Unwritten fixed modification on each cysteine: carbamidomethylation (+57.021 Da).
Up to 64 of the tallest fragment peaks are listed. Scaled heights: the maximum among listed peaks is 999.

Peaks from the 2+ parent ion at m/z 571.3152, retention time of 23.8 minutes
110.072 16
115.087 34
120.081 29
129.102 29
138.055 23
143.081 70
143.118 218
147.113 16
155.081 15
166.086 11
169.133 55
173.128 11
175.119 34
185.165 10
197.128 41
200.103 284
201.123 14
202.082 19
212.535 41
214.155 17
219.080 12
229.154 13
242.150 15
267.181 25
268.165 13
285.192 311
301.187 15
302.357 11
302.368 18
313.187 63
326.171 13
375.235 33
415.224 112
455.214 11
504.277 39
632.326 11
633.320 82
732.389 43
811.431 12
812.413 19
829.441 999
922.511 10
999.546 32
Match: AAGIPVEESLR
Confidence in the match: 99%
PTMs: none
Molecular formula: C49H84N14O17
Matched intensity: 81%
Backbone bonds with an ion: 8 of 10
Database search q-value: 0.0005
Observed mass: 1140.616 Da
Fragment ions: 829.441: y7 | 285.192: a4 | 200.103: b3 | 415.224: y7++ | 633.320: y5 | 143.081: b2 | 313.187: b4 | 169.133: int. PV-CO | 732.389: y6 | 197.128: int. PV | 504.277: y4 | 115.087: a2 | 175.119: y1 | 375.235: y3 | 999.546: y9 | 812.413: y7-NH3 | 242.150: int. AGI | 201.123: int. SL | 326.171: int. PVE | 268.165: int. GIP | 811.431: y7-H2O | 173.128: int. SL-CO | 455.214: int. PVEE

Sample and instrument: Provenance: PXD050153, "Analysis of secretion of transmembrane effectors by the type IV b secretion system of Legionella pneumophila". The sample was prepared from Legionella pneumophila. Digestion of the proteins employed trypsin. Precursors were fragmented using HCD; instrument: Q Exactive.